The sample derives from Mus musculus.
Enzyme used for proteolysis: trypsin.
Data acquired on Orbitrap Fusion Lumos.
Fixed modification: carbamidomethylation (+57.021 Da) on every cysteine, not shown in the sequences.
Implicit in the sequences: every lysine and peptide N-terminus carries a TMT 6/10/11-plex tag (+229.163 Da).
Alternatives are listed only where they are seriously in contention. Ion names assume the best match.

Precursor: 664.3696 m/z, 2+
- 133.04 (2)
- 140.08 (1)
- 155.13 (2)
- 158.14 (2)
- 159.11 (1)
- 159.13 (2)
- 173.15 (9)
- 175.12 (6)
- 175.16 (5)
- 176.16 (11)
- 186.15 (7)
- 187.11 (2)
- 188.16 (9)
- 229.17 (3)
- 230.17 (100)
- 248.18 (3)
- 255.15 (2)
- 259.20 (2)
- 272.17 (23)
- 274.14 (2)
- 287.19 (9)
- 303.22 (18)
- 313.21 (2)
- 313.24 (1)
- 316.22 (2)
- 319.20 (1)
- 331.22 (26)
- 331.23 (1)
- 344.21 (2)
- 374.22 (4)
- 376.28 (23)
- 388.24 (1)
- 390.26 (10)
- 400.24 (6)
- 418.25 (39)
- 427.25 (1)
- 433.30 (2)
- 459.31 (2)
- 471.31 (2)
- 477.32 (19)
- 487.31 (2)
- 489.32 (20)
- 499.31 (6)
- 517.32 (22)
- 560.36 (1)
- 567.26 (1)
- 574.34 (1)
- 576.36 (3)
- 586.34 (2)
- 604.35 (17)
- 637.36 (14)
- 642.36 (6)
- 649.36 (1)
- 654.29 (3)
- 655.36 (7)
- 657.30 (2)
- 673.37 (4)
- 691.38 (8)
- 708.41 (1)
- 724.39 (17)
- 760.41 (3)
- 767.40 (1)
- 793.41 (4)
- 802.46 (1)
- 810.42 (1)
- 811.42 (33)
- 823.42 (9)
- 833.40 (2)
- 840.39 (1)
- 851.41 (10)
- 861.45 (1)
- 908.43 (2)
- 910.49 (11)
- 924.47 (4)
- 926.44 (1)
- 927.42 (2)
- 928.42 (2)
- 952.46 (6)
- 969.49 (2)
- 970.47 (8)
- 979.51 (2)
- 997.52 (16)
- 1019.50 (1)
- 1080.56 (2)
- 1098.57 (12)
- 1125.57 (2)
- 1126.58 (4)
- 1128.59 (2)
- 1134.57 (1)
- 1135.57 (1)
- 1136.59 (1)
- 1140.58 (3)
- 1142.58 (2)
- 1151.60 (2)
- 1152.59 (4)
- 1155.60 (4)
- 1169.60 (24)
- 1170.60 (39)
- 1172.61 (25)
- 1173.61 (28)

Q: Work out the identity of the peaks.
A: immonium C(cam) (133.04); internal-SV-CO (159.11); internal-SV (187.11); cleaved tag (230.17); internal-SVS (274.14); a(1) (303.22); b(1) (331.22); y(1) (376.28); a(2) (390.26); b(2)-H2O (400.24); b(2) (418.25); y(2)-H2O (459.31); y(2) (477.32); a(3) (489.32); b(3)-H2O (499.31); b(3) (517.32); a(4) (576.36); b(4)-H2O (586.34); b(4) (604.35); y(3) (637.36); p-H2O(2+) (655.36); b(5)-H2O (673.37); b(5) (691.38); y(4) (724.39); y(5)-H2O (793.41); y(5) (811.42); a(6) (823.42); b(6)-H2O (833.40); b(6) (851.41); y(6) (910.49); a(7) (924.47); b(7) (952.46); y(7)-H2O (979.51); y(7) (997.52)

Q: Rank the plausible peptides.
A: TSVSSCTK
Certainty: confident

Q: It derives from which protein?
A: 2-oxoglutarate dehydrogenase-like, mitochondrial (Ogdhl, E9Q7L0), residues 99 to 106.

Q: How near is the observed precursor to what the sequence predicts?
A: By calculation the m/z is 664.3682, which means an error of +2.1 ppm.

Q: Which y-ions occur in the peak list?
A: y1, y2, y3, y4, y5, y6 and y7.

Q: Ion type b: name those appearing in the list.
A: b1, b2, b3, b4, b5, b6 and b7.